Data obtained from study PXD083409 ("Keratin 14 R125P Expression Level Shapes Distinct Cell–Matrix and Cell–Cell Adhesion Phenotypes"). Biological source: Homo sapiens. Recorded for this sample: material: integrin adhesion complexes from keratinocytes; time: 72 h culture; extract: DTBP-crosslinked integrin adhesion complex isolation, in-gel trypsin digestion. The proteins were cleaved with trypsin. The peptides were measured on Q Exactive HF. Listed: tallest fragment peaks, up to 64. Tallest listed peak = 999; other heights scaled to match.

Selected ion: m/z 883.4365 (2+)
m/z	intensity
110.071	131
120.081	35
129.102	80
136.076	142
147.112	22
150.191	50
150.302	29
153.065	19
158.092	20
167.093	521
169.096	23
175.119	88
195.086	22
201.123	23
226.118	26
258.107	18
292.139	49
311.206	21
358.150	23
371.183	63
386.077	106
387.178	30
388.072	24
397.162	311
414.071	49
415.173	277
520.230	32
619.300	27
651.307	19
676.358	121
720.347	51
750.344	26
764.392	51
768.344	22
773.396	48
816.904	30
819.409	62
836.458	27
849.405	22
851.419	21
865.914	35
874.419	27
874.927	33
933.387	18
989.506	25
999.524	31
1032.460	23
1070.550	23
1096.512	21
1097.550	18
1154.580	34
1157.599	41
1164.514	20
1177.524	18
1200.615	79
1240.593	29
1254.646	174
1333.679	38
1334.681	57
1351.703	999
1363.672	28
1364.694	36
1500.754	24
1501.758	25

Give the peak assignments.
175.119 -> y1, 836.458 -> y7, 999.524 -> y8, 1157.599 -> y10, 1254.646 -> y11, 1351.703 -> y12, 676.358 -> y12^2, 773.396 -> y13^2, 415.173 -> b3, 1164.514 -> b10, 158.092 -> y1-17, 1333.679 -> y12-18, 1334.681 -> y12-17, 764.392 -> y13-18^2, 397.162 -> b3-18, 387.178 -> a3, 874.927 -> precursor-17^2, 292.139 -> int H[+57.0215]P, 358.150 -> int YH[+57.0215], 110.071 -> Imm-H, 136.076 -> Imm-Y

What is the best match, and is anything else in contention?
GYH[+57.0215]PPSAYYAVSQLR
Estimated probability: 0.90

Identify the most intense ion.
m/z 1351.703: y12, the last 12 residues (PPSAYYAVSQLR), charge 1+.